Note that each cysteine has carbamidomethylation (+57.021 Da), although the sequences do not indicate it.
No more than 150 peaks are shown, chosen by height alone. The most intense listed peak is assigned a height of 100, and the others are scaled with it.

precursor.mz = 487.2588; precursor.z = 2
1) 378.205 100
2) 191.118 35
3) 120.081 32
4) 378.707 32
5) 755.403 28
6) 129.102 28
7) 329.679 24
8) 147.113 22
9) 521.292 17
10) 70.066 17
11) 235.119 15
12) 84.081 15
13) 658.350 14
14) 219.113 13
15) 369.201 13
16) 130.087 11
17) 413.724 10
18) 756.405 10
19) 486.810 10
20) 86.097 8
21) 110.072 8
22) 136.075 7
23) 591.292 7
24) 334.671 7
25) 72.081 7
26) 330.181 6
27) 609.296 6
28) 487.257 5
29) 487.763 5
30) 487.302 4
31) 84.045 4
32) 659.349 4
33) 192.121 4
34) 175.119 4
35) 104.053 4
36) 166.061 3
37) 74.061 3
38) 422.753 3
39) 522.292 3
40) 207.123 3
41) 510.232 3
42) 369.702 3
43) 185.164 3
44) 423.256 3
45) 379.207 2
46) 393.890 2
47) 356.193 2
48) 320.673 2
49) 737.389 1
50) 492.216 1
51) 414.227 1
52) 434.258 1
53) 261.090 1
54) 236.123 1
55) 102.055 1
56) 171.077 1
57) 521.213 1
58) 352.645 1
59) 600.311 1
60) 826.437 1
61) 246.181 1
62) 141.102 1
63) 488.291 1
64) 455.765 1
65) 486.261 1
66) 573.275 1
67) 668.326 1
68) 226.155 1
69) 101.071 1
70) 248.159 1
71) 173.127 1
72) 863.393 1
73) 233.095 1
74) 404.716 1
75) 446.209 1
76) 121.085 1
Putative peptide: FAPHSSTVK
Confidence in the match: confident
Modifications: none | Precursor error: +0.2 ppm | Matched intensity: 84% | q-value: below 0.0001 | Precursor neutral mass: 972.503 Da
Peak labels:
- imm P, 70.07
- imm V, 72.08
- imm T, 74.06
- imm K-NH3, 84.08
- imm H, 110.07
- imm F, 120.08
- imm F 13C, 121.09
- y1-H2O, 129.10
- y1-NH3, 130.09
- y1, 147.11
- a2, 191.12
- a2 13C, 192.12
- int PH-CO, 207.12
- b2, 219.11
- int PH, 235.12
- int PH 13C, 236.12
- y2, 246.18
- y6-H2O++, 320.67
- y6++, 329.68
- y6++ 13C, 330.18
- y7-H2O++, 369.20
- y7-H2O++ 13C, 369.70
- y7++, 378.21
- y7++ 13C, 378.71
- y7++ 13C2, 379.21
- y8-H2O++, 404.72
- y8++, 413.72
- y8++ 13C, 414.23
- y4, 434.26
- precursor++, 487.26
- precursor++ 13C, 487.76
- int PHSST, 510.23
- y5, 521.29
- y5 13C, 522.29
- int PHSSTV, 609.30
- y6, 658.35
- y6 13C, 659.35
- y7-H2O, 737.39
- y7, 755.40
- y7 13C, 756.41
- y8, 826.44

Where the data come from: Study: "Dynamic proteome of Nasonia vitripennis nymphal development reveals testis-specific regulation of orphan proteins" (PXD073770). The biological material was derived from Nasonia vitripennis. Digested with trypsin. Measurements were performed with Q Exactive HF as the instrument.